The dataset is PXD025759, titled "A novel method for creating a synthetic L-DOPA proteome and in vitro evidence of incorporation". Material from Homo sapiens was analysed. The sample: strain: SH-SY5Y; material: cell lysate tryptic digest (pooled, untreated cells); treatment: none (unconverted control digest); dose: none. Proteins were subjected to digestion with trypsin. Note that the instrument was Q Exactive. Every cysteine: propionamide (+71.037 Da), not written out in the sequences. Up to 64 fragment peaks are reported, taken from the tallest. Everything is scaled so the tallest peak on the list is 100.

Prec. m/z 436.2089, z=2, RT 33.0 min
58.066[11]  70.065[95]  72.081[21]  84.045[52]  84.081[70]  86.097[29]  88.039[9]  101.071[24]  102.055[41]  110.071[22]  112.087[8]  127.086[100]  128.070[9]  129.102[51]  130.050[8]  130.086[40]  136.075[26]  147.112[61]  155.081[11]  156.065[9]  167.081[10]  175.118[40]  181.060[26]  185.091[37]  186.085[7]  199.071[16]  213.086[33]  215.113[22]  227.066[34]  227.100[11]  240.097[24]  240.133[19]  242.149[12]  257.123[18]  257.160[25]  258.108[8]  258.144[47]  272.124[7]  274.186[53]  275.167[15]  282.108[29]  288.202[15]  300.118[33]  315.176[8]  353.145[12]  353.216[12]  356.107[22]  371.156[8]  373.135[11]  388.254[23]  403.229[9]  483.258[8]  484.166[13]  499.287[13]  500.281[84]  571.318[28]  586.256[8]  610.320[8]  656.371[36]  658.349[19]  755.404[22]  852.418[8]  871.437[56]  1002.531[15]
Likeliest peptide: (pyro)-QDEQLQK
Confidence in the match: good
Molecular formula: C36H58N10O15 | Monoisotopic mass: 870.4083 Da | Error: -5.8 ppm | Backbone bonds with an ion: 4 of 6 | From protein: Clathrin light chain A (CLTA, P09496) | Protein positions: 150-156 | Observed mass: 870.403 Da | Residues whose order the peaks leave open: Q1-D2, L5-Q6
Assigned peaks: a1 = 84.045; imm K-NH3 = 84.081; imm L/I = 86.097; imm D = 88.039; imm Q = 101.071; imm E = 102.055; y1-H2O = 129.102; y1-NH3 = 130.086; y1 = 147.112; a2 = 199.071; b2 = 227.066; y2-H2O = 257.160; y2-NH3 = 258.144; b3 = 356.107; int. DEQ = 373.135; y3 = 388.254; b4 = 484.166; y4-NH3 = 499.287